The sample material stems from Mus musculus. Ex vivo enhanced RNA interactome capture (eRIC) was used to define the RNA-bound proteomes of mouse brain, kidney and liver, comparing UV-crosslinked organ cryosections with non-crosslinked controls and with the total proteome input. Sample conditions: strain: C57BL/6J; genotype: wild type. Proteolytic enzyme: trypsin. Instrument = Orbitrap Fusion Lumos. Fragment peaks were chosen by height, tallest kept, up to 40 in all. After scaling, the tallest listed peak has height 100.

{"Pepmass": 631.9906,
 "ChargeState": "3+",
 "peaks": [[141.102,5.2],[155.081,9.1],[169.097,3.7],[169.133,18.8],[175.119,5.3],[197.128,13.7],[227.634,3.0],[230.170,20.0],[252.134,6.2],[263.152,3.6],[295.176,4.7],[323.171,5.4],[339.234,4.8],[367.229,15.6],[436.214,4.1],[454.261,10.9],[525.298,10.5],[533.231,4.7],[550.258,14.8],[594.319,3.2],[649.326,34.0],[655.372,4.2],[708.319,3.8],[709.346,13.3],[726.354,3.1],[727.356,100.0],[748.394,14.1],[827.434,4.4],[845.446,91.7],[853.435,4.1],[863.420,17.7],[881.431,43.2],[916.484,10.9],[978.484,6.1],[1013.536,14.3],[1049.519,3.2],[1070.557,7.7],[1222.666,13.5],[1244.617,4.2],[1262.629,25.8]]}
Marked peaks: b5 (727.356), y8 (845.446), b7 (881.431), y6 (649.326), whole tag (230.170), PV-28 internal (169.133), b7-18 (863.420), b1 (367.229), y5 (550.258), y10 (1013.536), y7 (748.394), PV internal (197.128), b5-18 (709.346), b2 (454.261), y9 (916.484), b3 (525.298), PG internal (155.081), y11 (1070.557), PGP internal (252.134), b8 (978.484), PGPA internal (323.171), y1 (175.119), PA-28 internal (141.102), a1 (339.234), y5-17 (533.231), y8-18 (827.434), a7 (853.435), y4 (436.214), PA internal (169.097), b3^2+ (263.152), b4-18 (594.319), b9 (1049.519), b2^2+ (227.634)
ID: [TMT6plex]-HSASDPGPAPVVNSSSR (99%)
Modifications: a TMT 6/10/11-plex tag on the N-terminus
Calculated monoisotopic mass: 1892.9543 Da
Precursor mass error: -2.3 ppm
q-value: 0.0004
Protein match: Transport and Golgi organization protein 1 homolog (Mia3, Q8BI84)
Observed mass: 1892.950 Da
Order taken from the database: S4-D5